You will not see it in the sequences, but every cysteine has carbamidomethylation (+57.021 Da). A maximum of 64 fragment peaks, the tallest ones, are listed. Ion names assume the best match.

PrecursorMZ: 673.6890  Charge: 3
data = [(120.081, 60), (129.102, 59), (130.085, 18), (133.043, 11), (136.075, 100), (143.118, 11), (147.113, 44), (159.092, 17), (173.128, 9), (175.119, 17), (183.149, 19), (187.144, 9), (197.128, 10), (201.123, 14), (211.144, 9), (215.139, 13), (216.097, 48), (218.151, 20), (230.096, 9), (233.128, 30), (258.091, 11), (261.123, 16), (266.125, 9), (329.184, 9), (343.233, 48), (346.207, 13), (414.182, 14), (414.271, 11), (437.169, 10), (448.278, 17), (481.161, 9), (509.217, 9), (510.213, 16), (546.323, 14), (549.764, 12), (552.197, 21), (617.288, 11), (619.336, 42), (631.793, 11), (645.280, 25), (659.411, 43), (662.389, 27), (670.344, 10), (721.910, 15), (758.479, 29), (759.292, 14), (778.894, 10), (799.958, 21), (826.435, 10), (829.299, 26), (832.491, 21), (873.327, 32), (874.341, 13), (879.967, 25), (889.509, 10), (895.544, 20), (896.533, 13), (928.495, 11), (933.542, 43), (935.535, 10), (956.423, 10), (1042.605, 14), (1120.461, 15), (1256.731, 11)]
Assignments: 147.113 y1 +K, 218.151 y2 +A, 346.207 y3 +Q, 546.323 y5 +TV, 659.411 y6 +L, 758.479 y7 +V, 895.544 y8 +H, 448.278 y8++, 1042.605 y9 +F, 1256.731 y11 +TL, 721.910 y12++ +W, 799.958 y14++ +GV, 879.967 y15++ +C, 928.495 y16++ +P, 619.336 y16+++, 261.123 b2 +YP, 129.102 y1-H2O, 130.085 y1-NH3, 201.123 y2-NH3, 329.184 y3-NH3, 778.894 b13-H2O++, 233.128 a2, 187.144 internal TL-CO, 197.128 internal TL-H2O, 215.139 internal TL, 230.096 internal PC-CO, 258.091 internal PC, 414.182 internal PCGV, 120.081 imm F, 133.043 imm C(cam), 136.075 imm Y, 159.092 imm W
What it could be:
1. YPCGVWTLFHVLTVQAK 99%
Elemental formula: C96H143N23O23S
Intensity explained: 57%
Backbone bonds with an ion: 13 of 16
Protein: Sulfhydryl oxidase (qsox1, A0A8C4HSY1)
Position in protein: 415-431
Species: Dicentrarchus labrax
Neutral mass: 2018.045 Da
Residues the ladder does not order: G4-V5, T7-L8, T13-V14

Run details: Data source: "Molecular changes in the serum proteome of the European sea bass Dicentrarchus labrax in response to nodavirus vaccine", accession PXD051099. Taxon: Dicentrarchus labrax. The study characterises the serum proteome of European sea bass by shotgun proteomics and compares serum from fish vaccinated against red-spotted grouper nervous necrosis nodavirus (RGNNV) with serum from unvaccinated fish. Sample conditions: material: blood serum. Proteins were cut into peptides with trypsin. These spectra were measured on Orbitrap Exploris 480.